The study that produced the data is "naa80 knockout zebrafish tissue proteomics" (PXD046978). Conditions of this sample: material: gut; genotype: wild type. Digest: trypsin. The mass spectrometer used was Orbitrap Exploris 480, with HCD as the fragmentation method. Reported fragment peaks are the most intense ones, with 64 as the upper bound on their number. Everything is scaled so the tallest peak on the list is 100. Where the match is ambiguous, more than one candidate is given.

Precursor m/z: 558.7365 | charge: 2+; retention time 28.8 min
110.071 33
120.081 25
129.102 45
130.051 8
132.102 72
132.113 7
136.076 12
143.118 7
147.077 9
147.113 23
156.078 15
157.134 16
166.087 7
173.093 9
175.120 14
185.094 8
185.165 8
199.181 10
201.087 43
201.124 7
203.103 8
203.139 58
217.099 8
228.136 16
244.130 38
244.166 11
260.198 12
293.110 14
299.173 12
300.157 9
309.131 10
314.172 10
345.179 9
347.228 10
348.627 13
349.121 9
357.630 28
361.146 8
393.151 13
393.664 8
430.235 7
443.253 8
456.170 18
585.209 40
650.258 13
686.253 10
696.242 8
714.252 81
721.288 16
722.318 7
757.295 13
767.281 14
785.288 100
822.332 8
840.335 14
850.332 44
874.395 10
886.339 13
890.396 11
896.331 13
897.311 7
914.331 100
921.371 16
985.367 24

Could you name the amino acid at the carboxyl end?
Leucine or isoleucine (L/I)

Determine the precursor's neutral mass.
It comes to 1115.458 Da, via (m/z − 1.00728) × 2.

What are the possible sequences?
HGNM(ox)EEAEAL (99%)

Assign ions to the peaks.
m/z 132.102: y1
m/z 203.139: y2
m/z 309.131: b3
m/z 456.170: b4
m/z 585.209: b5
m/z 293.110: b5 2+
m/z 714.252: b6
m/z 357.630: b6 2+
m/z 785.288: b7
m/z 393.151: b7 2+
m/z 914.331: b8
m/z 985.367: b9
m/z 314.172: y3-H2O
m/z 650.258: b6-CH4SO
m/z 696.242: b6-H2O
m/z 348.627: b6-H2O 2+
m/z 721.288: b7-CH4SO
m/z 767.281: b7-H2O
m/z 850.332: b8-CH4SO
m/z 897.311: b8-NH3
m/z 921.371: b9-CH4SO
m/z 686.253: a6
m/z 757.295: a7
m/z 886.339: a8
m/z 173.093: int. EA-CO
m/z 201.087: int. EA
m/z 110.071: imm H

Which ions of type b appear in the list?
b3, b4, b5, b6, b7, b8 and b9.

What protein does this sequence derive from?
Pre-mRNA-processing factor 39 (prpf39, Q1JPZ7), residues 543 to 552.